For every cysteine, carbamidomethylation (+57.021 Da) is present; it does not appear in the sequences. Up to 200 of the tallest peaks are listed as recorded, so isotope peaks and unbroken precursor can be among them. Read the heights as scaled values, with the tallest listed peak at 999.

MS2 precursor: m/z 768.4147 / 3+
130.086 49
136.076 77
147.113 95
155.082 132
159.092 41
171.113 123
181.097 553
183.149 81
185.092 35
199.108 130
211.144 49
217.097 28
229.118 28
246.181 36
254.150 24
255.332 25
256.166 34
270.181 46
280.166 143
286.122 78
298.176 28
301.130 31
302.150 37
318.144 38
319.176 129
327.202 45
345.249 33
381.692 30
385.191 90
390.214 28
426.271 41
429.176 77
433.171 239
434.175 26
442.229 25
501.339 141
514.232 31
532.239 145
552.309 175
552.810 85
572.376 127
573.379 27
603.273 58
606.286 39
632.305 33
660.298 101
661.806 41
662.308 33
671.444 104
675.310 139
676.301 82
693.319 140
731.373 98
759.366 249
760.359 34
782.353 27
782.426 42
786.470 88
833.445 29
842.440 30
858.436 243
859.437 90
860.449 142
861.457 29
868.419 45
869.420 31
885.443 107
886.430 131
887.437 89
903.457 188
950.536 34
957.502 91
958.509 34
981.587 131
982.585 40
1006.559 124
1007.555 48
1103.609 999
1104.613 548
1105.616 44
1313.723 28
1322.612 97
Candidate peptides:
- FK(carb)ATDSPLPTVPGYDVAGVVVK | 0.55
- (carb)-FKATDSPLPTVPGYDVAGVVVK | 0.35
Same sequence; the site is what is uncertain.
Organism: Cajanus cajan
Identified fragments (best match): 130.086 y1-17 | 136.076 Y immonium | 147.113 y1 | 155.082 int(PG) | 171.113 int(VA) | 181.097 int(PT-18) | 183.149 int(PL-28) | 185.092 int(SP) | 199.108 int(PT) | 211.144 int(PL) | 246.181 y2 | 254.150 int(VPG) | 256.166 int(GVV) | 280.166 int(SPL-18) | 298.176 int(SPL) | 302.150 b2-17 | 318.144 int(PGY) | 319.176 b2 | 327.202 int(VAGV) | 345.249 y3 | 390.214 b3 | 433.171 int(PGYD) | 434.175 int(PGYD)+i | 501.339 y5 | 532.239 int(PGYDV) | 552.309 y11^2 | 552.810 y11^2+i | 572.376 y6 | 573.379 y6+i | 603.273 int(PGYDVA) | 606.286 b5 | 671.444 y7 | 675.310 b6-18 | 693.319 b6 | 786.470 y8 | 885.443 b8-18 | 886.430 b8-17 | 887.437 b8-17+i | 903.457 b8 | 1006.559 y10 | 1007.555 y10+i | 1103.609 y11 | 1104.613 y11+i | 1105.616 y11+2i

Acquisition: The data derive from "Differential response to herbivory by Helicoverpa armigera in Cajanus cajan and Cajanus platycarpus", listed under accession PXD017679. Origin (species): Cajanus cajan. Conditions of this sample: material: leaf. The proteins had been digested by trypsin. Mass spectrometer used: Q Exactive HF.